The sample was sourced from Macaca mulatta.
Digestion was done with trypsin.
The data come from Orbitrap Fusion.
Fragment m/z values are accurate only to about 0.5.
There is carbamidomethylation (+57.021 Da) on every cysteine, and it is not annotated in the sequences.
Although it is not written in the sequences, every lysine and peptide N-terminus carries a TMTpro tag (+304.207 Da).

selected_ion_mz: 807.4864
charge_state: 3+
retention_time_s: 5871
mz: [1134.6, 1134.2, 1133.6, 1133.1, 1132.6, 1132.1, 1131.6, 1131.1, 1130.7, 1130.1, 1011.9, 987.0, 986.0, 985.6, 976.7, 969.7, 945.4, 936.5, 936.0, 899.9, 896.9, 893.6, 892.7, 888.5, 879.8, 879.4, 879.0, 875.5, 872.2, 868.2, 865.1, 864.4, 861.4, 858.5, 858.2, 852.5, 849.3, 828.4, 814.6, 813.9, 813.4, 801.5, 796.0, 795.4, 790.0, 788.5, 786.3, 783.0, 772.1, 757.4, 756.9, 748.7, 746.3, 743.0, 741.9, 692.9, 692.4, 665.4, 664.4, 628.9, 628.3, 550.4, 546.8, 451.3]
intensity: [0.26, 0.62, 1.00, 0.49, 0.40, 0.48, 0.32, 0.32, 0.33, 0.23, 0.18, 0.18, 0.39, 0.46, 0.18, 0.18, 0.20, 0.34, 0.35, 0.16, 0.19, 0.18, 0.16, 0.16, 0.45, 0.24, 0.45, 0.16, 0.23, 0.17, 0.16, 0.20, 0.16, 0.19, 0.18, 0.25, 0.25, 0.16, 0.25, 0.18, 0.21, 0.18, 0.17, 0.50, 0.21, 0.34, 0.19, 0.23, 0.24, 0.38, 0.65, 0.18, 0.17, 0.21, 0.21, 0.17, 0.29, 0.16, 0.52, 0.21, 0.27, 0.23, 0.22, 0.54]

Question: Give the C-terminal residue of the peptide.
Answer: K = lysine.

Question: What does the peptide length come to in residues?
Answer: Peptide length = 12 residues.

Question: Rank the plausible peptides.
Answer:
1. LLKEYQELMNVK, probability 99%

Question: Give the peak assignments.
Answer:
- 756.9: b7(2+)
- 451.3: y1
- 664.4: y3
- 795.4: y4
- 985.6: b11(2+)
- 879.0: b9(2+)
- 936.0: b10(2+)
- 692.4: b6(2+)
- 628.3: b5(2+)
- 550.4: y2
- 546.8: b4(2+)
- 813.4: b8(2+)
- 801.5: p-H2O(3+)
- 665.4: y3 iso1

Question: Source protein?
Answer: Keratin, type II cytoskeletal 6A (KRT6A, P02538, Homo sapiens), residues 444 to 455 (shared; other genes: 4).

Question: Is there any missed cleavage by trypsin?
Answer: Missed cleavage count: 1; located after K3.

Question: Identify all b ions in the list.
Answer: b4, b5, b6, b7, b8, b9, b10 and b11.